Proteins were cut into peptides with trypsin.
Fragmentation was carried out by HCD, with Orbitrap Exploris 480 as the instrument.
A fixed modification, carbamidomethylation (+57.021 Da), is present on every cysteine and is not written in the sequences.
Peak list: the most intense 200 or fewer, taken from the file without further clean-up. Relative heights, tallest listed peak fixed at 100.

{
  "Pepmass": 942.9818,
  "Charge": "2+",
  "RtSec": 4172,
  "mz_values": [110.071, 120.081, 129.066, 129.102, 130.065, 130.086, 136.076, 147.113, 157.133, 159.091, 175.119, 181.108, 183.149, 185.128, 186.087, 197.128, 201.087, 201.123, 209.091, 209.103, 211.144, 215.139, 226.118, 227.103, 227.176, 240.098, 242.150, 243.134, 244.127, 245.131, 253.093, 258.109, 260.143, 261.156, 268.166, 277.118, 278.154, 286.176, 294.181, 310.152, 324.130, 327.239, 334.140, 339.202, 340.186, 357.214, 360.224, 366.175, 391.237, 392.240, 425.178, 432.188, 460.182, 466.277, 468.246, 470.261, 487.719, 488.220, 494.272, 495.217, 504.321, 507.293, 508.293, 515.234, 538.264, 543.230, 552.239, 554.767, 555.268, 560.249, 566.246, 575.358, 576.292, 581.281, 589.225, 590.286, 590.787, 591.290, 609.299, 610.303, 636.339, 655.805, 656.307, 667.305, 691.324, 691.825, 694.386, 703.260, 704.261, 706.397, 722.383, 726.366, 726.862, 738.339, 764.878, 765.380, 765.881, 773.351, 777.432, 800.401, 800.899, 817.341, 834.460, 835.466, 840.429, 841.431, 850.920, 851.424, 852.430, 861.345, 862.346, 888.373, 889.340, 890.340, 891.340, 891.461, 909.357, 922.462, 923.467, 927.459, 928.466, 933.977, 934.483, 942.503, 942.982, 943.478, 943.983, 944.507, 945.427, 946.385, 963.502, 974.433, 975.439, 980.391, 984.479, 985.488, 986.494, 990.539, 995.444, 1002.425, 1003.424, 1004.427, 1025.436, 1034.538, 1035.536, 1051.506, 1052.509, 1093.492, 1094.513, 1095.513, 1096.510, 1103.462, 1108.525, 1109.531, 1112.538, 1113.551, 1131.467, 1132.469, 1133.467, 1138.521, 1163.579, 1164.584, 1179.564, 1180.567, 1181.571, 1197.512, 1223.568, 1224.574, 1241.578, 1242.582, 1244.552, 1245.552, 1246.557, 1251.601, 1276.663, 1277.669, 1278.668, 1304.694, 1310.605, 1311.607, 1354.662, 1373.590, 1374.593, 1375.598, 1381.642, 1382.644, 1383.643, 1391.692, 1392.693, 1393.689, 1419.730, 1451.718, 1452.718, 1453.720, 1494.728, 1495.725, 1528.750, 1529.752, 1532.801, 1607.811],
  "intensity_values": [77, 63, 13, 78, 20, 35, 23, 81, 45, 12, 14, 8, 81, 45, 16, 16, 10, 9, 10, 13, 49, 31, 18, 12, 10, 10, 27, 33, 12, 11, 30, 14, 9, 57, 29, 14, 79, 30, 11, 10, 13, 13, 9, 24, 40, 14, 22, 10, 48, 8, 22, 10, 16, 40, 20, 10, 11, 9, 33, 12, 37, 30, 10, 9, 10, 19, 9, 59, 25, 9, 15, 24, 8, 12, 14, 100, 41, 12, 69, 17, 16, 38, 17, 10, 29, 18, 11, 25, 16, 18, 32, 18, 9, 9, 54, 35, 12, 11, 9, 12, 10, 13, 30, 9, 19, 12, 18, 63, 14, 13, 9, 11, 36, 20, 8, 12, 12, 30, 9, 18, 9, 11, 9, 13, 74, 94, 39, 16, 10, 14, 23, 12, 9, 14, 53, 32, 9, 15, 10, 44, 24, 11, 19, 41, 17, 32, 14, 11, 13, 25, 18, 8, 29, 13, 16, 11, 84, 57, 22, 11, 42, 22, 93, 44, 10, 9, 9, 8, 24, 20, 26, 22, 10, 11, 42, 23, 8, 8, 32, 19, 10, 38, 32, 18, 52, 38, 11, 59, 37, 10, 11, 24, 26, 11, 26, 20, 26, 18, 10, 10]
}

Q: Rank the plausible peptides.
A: AITAHDLEAEGAMALLMK
Est. probability: 99%

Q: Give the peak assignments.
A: 110.071 is imm H, 129.066 is int(GA), 129.102 is y1-H2O, 130.086 is y1-NH3, 147.113 is y1, 157.133 is a2, 181.108 is int(AH-CO), 185.128 is b2, 197.128 is int(IT-H2O), 201.087 is int(EA), 209.103 is int(AH), 215.139 is int(IT), 227.176 is int(LL), 240.098 is int(AEG-H2O), 243.134 is int(LE), 245.131 is int(LM), 253.093 is int(HD), 258.109 is int(AEG), 260.143 is y2-H2O, 268.166 is b3-H2O, 278.154 is y2, 286.176 is b3, 310.152 is int(TAH), 324.130 is int(AHD), 339.202 is b4-H2O, 357.214 is b4, 366.175 is int(HDL), 391.237 is y3, 392.240 is y3 isotope, 425.178 is int(TAHD), 466.277 is a5, 494.272 is b5, 495.217 is int(HDLE), 504.321 is y4, 554.767 is b11++, 555.268 is b11++ isotope, 575.358 is y5, 581.281 is b12-H2O++, 590.286 is b12++, 590.787 is b12++ isotope, 591.290 is b12++ 2nd isotope, 609.299 is b6, 610.303 is b6 isotope, 655.805 is b13++, 656.307 is b13++ isotope, 691.324 is b14++, 691.825 is b14++ isotope, 694.386 is a7, 706.397 is y6, 722.383 is b7, 764.878 is y14++, 765.380 is y14++ isotope, 765.881 is y14++ 2nd isotope, 777.432 is y7, 800.401 is y15++, 800.899 is y15++ isotope, 834.460 is y8, 835.466 is y8 isotope, 850.920 is y16++, 851.424 is b8, 852.430 is b8 isotope, 922.462 is b9, 923.467 is b9 isotope, 933.977 is prec-H2O++, 934.483 is prec-H2O++ isotope, 942.982 is prec++, 943.478 is prec++ isotope, 943.983 is prec++ 2nd isotope, 963.502 is y9, 1034.538 is y10, 1035.536 is y10 isotope, 1051.506 is b10, 1052.509 is b10 isotope, 1108.525 is b11, 1109.531 is b11 isotope, 1163.579 is y11, 1164.584 is y11 isotope, 1179.564 is b12, 1180.567 is b12 isotope, 1181.571 is b12 2nd isotope, 1276.663 is y12, 1277.669 is y12 isotope, 1278.668 is y12 2nd isotope, 1310.605 is b13, 1311.607 is b13 isotope, 1381.642 is b14, 1382.644 is b14 isotope, 1383.643 is b14 2nd isotope, 1391.692 is y13, 1392.693 is y13 isotope, 1393.689 is y13 2nd isotope, 1494.728 is b15, 1495.725 is b15 isotope, 1528.750 is y14, 1529.752 is y14 isotope, 1607.811 is b16
Probable co-eluting peptide: GQYGHCWIEIEPLEQGSGFEFVNK (3+, m/z 942.11): 186.087 is b2, 261.156 is y2, 360.224 is y3, 507.293 is y4, 543.230 is b5, 636.339 is y5, 703.260 is b6, 840.429 is y7, 889.340 is b7, 927.459 is y8, 984.479 is y9, 1002.425 is b8, 1112.538 is y10, 1131.467 is b9, 1241.578 is y11, 1244.552 is b10, 1354.662 is y12, 1373.590 is b11, 1451.718 is y13